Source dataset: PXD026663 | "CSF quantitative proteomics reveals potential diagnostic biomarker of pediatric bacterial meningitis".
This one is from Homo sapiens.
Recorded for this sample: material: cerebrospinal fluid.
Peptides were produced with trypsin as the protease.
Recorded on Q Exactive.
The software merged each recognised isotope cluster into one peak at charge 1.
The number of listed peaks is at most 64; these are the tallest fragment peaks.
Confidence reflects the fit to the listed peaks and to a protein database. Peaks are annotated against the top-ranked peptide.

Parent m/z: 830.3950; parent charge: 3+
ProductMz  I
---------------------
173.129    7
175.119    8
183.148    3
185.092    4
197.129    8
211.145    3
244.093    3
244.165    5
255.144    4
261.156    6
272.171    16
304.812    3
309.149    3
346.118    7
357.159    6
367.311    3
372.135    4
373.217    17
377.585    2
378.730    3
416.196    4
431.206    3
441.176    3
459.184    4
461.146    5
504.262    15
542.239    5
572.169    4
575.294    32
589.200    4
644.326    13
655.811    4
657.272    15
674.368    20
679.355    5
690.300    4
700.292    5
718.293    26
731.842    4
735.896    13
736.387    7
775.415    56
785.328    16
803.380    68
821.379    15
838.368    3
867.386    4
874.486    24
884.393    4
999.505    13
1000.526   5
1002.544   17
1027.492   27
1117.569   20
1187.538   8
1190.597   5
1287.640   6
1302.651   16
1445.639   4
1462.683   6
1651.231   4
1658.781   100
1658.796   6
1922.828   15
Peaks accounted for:
175.119,y1
272.171,y2
373.217,y3
504.262,y4
575.294,y5
674.368,y6
775.415,y7
874.486,y8
1002.544,y9
1117.569,y10
1302.651,y12
1462.683,y13
731.842,y13 2+
1658.796,y15
718.293,b5
416.196,b6 2+
1027.492,b8
1187.538,b9
255.144,y2-NH3
1445.639,y13-NH3
821.379,y15-NH3 2+
700.292,b5-H2O
690.300,a5
999.505,a8
183.148,IP-CO internal
197.129,PV internal
211.145,IP internal
244.093,QD internal
346.118,C(+57.02)GQ internal
357.159,PVC(+57.02) internal
461.146,C(+57.02)GQD internal
542.239,PVC(+57.02)GQ internal
657.272,PVC(+57.02)GQD internal
Possible sequences:
1) (+57.02)-RQEC(+57.02)SIPVC(+57.02)GQDQVTVAMTPR [60%]
2) RQE(+57.02)C(+57.02)SIPVC(+57.02)GQDQVTVAMTPR [10%]
Same sequence; the site is what is uncertain.